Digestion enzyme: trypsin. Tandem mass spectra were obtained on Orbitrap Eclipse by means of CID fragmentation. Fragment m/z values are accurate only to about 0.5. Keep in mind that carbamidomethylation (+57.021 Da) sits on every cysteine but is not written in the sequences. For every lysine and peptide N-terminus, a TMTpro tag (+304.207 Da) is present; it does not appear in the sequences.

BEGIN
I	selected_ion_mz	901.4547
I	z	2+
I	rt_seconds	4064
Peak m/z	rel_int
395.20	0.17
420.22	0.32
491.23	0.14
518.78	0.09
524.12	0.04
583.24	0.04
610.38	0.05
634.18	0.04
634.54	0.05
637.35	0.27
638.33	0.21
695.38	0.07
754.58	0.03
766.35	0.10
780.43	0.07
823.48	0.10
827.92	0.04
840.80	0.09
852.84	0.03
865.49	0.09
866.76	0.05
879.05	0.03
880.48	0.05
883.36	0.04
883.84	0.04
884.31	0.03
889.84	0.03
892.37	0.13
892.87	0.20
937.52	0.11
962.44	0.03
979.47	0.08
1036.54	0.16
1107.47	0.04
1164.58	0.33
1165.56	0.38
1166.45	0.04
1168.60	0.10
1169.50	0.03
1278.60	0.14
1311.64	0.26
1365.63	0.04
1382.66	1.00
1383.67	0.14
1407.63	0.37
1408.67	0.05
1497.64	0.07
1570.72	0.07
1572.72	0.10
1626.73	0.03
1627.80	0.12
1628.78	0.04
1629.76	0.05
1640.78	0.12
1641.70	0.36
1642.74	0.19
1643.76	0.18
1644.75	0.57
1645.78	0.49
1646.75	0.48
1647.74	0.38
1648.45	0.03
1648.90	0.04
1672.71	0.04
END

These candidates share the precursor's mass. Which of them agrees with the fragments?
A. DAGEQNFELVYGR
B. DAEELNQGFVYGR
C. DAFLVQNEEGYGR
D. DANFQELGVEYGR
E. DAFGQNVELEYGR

Choice E (DAFGQNVELEYGR).

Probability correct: 0.99
Peak identities: 395.20 y3 | 420.22 b1 | 491.23 b2 | 524.12 y4 | 610.38 a3 | 637.35 y5 | 638.33 b3 | 695.38 b4 | 766.35 y6 | 823.48 b5 | 865.49 y7 | 892.37 p-18(2+) | 937.52 b6 | 962.44 y8-17 | 979.47 y8 | 1036.54 b7 | 1107.47 y9 | 1164.58 y10 | 1165.56 b8 | 1166.45 b8 M+1 | 1278.60 b9 | 1311.64 y11 | 1365.63 y12-17 | 1382.66 y12 | 1383.67 y12 M+1 | 1407.63 b10 | 1408.67 b10 M+1 | 1570.72 b11 | 1627.80 b12 | 1628.78 b12 M+1